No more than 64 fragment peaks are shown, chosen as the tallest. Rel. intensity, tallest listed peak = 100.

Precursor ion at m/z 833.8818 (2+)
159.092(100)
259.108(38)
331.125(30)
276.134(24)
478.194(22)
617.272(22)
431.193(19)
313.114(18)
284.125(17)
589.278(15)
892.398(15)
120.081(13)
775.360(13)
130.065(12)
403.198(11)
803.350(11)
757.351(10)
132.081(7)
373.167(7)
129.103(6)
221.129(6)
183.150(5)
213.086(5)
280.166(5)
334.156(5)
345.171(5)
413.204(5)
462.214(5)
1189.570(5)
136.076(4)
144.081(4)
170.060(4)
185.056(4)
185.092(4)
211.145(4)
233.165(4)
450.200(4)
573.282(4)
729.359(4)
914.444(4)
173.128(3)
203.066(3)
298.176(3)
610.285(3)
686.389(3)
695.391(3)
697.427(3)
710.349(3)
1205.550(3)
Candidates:
* DSQFPSIPDAFWWA, probability 0.90
Molecular formula: C81H103N17O22
Calculated monoisotopic mass: 1665.7464 Da
Precursor error: +1.6 ppm
Matched intensity: 73%
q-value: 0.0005
Source protein: Potassium voltage-gated channel subfamily A member 2 (Kcna2, P63141)
Protein's organism: Mus musculus
Observed mass: 1665.749 Da
Termini: one end was not made by the enzyme
Residues whose order the peaks leave open: D1-S2, P5-I7, P8-F11, W13-A14
Labelled peaks: 276.134 [y2+], 462.214 [y3+], 892.398 [y7+], 1189.570 [y10+], 203.066 [b2+], 331.125 [b3+], 478.194 [b4+], 775.360 [b7+], 1205.550 [b11+], 185.056 [b2-H2O+], 313.114 [b3-H2O+], 757.351 [b7-H2O+], 450.200 [a4+], 183.150 [internal-IP-CO], 185.092 [internal-PS], 211.145 [internal-IP], 213.086 [internal-PD], 280.166 [internal-PSI-H2O], 284.125 [internal-PDA], 298.176 [internal-PSI], 334.156 [internal-FW], 345.171 [internal-WW-CO], 373.167 [internal-WW], 413.204 [internal-SIPD], 431.193 [internal-PDAF], 617.272 [internal-PDAFW], 803.350 [internal-PDAFWW], 120.081 [F immonium], 159.092 [W immonium]

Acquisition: Source organism: Mus musculus. Conditions of this sample: material: brain. The proteins were cleaved with trypsin. Source instrument: Q Exactive.